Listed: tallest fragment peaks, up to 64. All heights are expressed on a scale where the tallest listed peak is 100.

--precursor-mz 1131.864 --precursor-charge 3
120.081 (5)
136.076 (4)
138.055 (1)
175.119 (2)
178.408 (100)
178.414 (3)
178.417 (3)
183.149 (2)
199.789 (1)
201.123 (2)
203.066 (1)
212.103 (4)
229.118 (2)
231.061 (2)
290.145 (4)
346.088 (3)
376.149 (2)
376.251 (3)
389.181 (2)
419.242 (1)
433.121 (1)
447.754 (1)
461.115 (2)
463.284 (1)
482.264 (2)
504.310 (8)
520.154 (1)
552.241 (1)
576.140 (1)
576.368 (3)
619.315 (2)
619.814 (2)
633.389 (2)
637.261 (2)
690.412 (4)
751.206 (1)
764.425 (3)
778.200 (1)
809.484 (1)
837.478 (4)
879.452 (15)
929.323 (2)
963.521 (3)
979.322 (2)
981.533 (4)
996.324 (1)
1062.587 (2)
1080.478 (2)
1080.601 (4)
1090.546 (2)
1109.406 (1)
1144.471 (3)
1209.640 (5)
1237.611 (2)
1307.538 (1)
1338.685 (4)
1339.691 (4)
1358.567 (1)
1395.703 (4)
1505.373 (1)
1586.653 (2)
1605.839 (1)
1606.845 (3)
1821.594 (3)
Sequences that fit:
  [TMTpro]-GTLGGFGSVEEGPLSTGSSFILSSDDDDDDI (90%)
Chemical formula: C138[13C]7H222N32[15N]2O59
Calculated monoisotopic mass: 3392.5592 Da
Share of listed intensity explained: 22%
Cleavages seen: 13 of 30
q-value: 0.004
Precursor neutral mass: 3392.570 Da
Order taken from the database: G1-T2, G7-S8, P13-L14, S15-I21, S23-I31
Peak identities: 120.08 = F immonium | 229.12 = y_2-H2O | 463.28 = b_2 | 576.37 = b_3 | 633.39 = b_4 | 690.41 = b_5 | 809.48 = a_6 | 837.48 = b_6 | 963.52 = b_8-H2O | 981.53 = b_8 | 996.32 = y_9 | 1062.59 = b_9-H2O | 1080.60 = b_9 | 1109.41 = y_10 | 1209.64 = b_10 | 1338.69 = b_11 | 1339.69 = b_11 isotope | 1395.70 = b_12 | 1605.84 = b_14

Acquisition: Organism of origin: Homo sapiens. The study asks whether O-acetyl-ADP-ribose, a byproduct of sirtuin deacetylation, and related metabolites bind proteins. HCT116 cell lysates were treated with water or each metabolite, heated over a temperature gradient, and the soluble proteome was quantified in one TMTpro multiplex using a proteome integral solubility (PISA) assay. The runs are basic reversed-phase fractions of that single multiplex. Conditions of this sample: strain: HCT116; material: cell lysate; extract: soluble fraction after 48-58 °C heat gradient; multiplexed treatments: water control, O-acetyl-ADP-ribose, ADP-ribose, nicotinamide, NAD, AMP (1 mM each). Enzyme used for proteolysis: trypsin. The instrument in this experiment was Orbitrap Fusion Lumos; ions were fragmented by HCD.